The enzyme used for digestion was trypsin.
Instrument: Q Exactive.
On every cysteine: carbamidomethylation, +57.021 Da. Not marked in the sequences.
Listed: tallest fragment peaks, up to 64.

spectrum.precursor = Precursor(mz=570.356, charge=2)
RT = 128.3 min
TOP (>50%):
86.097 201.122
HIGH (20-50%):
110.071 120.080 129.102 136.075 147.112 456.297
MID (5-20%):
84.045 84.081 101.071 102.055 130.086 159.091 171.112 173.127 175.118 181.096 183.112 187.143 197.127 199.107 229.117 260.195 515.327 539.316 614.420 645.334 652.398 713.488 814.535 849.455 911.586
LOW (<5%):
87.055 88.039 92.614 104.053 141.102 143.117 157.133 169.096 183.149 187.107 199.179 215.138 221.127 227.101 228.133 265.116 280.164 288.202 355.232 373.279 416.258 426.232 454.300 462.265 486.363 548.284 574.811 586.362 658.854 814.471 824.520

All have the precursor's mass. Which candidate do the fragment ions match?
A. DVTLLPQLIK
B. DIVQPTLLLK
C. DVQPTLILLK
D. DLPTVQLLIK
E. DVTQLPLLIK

D - DLPTVQLLIK. Matches (b and y ions) = 3 for A, 7 for B, 4 for C, 10 for D and 4 for E.

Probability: 0.99
Marked peaks: 84.05: Imm-Q-NH3; 84.08: Imm-K-NH3; 86.10: Imm-L/I; 88.04: a1; 101.07: Imm-Q; 129.10: y1-H2O; 130.09: y1-NH3; 147.11: y1; 171.11: int. PT-CO; 181.10: int. PT-H2O; 199.11: int. PT; 201.12: a2; 228.13: int. VQ; 229.12: b2; 260.20: y2; 355.23: int. QLL; 373.28: y3; 426.23: int. PTVQ; 454.30: int. VQLL; 456.30: y8 2+; 486.36: y4; 539.32: int. PTVQL; 614.42: y5; 652.40: int. PTVQLL; 713.49: y6; 814.54: y7; 911.59: y8